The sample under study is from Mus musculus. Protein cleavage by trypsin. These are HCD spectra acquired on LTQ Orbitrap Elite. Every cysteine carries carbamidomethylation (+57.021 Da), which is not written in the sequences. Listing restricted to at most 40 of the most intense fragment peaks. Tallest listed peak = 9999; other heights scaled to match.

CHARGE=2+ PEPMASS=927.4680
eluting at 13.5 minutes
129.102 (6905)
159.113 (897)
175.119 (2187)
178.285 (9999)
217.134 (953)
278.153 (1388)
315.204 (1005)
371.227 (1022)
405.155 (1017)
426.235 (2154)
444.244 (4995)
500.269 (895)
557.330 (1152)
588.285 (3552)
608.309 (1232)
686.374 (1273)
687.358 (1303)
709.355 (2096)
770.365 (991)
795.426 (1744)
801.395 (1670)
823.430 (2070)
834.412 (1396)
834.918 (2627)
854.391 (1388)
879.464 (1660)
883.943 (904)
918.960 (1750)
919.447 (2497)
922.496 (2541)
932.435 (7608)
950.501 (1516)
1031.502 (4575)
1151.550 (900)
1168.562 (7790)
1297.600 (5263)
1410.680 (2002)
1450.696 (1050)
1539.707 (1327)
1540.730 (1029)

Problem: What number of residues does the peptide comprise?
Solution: Number of residues: 16.

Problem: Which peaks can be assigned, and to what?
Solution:
| m/z | ion |
|---|---|
| 175.119 | y1 +R |
| 588.285 | y5 |
| 687.358 | y6 +V |
| 801.395 | y7 +N |
| 932.435 | y8 +M |
| 1031.502 | y9 +V |
| 1168.562 | y10 +H |
| 1297.600 | y11 +E |
| 1410.680 | y12 +I |
| 1539.707 | y13 +E |
| 770.365 | y13^2 |
| 834.412 | y14^2 +K |
| 883.943 | y15^2 +V |
| 315.204 | b3 +SVK |
| 444.244 | b4 +E |
| 557.330 | b5 +I |
| 686.374 | b6 +E |
| 823.430 | b7 +H |
| 922.496 | b8 +V |
| 1151.550 | y10-NH3 |
| 426.235 | b4-H2O |
| 159.113 | a2 |
| 918.960 | precursor-NH3^2 |
| 371.227 | internal-KEI |
| 500.269 | internal-KEIE |
| 834.918 | y14^2 13C |

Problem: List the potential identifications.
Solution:
1) SVKEIEHVMNVGNQNR 0.99
Looks chimeric with: FPCNGNSQAGLTTQTMK (2+), giving y2 278.153, b3 405.155, y5 608.309, y6 709.355, y8 879.464, y9 950.501, y14 1450.696